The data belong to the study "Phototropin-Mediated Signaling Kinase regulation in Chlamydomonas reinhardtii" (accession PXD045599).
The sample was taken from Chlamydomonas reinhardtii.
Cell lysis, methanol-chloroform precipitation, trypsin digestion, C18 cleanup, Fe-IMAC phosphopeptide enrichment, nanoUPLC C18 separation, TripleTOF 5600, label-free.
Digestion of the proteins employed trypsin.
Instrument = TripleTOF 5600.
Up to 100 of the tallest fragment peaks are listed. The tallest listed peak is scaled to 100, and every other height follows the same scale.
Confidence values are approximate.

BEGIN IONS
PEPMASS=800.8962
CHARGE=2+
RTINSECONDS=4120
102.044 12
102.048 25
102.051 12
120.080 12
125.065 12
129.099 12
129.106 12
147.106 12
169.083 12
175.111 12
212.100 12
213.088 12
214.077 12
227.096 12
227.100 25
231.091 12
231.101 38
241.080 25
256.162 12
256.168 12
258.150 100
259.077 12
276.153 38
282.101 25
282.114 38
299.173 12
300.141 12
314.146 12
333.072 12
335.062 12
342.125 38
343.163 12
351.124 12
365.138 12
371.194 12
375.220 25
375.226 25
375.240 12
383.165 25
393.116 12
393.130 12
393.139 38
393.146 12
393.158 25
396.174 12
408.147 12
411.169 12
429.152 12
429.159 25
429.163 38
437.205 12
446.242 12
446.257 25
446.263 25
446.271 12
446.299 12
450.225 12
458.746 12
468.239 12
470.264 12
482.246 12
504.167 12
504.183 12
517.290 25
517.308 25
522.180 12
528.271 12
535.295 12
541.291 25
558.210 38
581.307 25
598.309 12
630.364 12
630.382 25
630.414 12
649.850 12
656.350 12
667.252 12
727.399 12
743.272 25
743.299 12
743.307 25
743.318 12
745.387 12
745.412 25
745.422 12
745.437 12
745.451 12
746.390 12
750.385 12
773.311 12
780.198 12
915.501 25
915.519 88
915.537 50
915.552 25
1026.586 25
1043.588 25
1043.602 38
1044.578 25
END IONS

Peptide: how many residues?
The peptide has 15 residues.

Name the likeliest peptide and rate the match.
(pyro)-QSTEEQGLDLAAVEK
Probability correct: 99%

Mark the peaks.
  256.17 internal LAA
  276.15 y2
  282.11 b3-H2O
  299.17 internal QGL
  371.19 internal DLAA
  375.23 y3
  429.16 b4
  446.26 y4
  517.29 y5
  558.21 b5
  630.38 y6
  727.40 y7-H2O
  743.27 b7
  745.39 y14++
  745.41 y7
  915.52 y9
  1043.59 y10

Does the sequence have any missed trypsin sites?
No, none.

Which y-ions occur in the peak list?
y2, y3, y4, y5, y6, y7, y9, y10 and y14.

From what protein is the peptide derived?
Hyaluronan/mRNA-binding protein domain-containing protein (CHLRE_09g393358v5, A8J087), residues 237 to 251.

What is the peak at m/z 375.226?
The ion observed at m/z 375.226 is y3. It represents the last 3 residues (VEK), charge 1+.